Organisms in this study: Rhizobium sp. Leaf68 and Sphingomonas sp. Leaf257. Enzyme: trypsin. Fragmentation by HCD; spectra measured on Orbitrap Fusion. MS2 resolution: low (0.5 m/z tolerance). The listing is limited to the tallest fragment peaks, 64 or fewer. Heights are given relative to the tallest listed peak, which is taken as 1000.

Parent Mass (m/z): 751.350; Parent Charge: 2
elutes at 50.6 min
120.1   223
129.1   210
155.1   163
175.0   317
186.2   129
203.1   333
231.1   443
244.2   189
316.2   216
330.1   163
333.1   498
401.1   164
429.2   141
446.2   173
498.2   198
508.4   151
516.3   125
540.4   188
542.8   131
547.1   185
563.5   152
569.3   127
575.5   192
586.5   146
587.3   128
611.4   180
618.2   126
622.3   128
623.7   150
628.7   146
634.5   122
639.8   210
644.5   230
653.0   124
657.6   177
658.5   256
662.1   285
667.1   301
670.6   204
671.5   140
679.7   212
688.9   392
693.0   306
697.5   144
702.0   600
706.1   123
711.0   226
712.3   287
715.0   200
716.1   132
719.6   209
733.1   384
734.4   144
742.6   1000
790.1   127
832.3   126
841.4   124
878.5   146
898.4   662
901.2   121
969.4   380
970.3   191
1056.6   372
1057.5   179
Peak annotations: 175.0 [y1], 611.4 [y5], 712.3 [y6], 841.4 [y7], 898.4 [y8], 969.4 [y9], 1056.6 [y10], 186.2 [b2], 333.1 [b3], 446.2 [b4], 429.2 [b4-NH3], 742.6 [prec-H2O++], 120.1 [immonium F], 970.3 [y9 isotope], 1057.5 [y10 isotope]
Suggested sequence: QGFLSAGETASYDR - firm, 99%
Mods: none
Theoretical neutral mass: 1500.6845 Da
Share of listed intensity explained: 33%
Bonds covered: 9 of 13
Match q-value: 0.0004
Order not fixed by the main ion series: Q1-G2, A10-D13